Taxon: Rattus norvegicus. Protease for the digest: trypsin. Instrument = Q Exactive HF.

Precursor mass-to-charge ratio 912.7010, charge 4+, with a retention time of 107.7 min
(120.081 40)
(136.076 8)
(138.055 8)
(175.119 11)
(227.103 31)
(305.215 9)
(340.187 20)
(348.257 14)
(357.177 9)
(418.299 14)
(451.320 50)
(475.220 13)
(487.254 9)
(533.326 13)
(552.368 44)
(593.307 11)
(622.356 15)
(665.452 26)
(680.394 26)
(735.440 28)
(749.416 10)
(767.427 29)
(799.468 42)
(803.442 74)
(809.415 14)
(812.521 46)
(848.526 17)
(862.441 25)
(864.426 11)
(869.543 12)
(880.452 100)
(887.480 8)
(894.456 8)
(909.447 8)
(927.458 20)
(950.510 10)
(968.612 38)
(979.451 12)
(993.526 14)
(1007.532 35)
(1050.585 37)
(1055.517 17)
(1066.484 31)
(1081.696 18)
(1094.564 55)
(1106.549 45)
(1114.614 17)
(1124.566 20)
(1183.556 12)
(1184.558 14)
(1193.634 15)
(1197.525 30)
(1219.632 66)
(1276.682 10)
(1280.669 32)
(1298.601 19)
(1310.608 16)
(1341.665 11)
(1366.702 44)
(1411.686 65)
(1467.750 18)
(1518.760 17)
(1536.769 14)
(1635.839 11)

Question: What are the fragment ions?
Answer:
y7 803.44
b9 1411.69
y10 1094.56
imm. F 120.08
y9 1007.53
y12 1280.67
b4 767.43
b3 680.39
b5 927.46
b8 1298.60
b6 1055.52
y11 1193.63
b1 418.30
b7 1184.56
b2 533.33
y1 175.12
y5 593.31
b4-H2O 749.42
y8 950.51
internal ENL 357.18
intact tag 305.22
b5-H2O 909.45

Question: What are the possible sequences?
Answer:
#1 [TMTpro]-LDFSC[Carbamidomethyl]QENLLQDLSDDGISVSGFPLSSPFR | 99%

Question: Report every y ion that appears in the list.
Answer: y1, y5, y7, y8, y9, y10, y11 and y12.

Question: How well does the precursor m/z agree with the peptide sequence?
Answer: Compared with the calculated m/z (912.7019), the error amounts to -1.0 ppm.

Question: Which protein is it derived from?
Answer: Trafficking protein particle complex subunit 9 (Trappc9, E9PU02), residues 787 to 816; it is shared, with other genes numbering 1.

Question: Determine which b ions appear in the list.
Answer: b1, b2, b3, b4, b5, b6, b7, b8 and b9.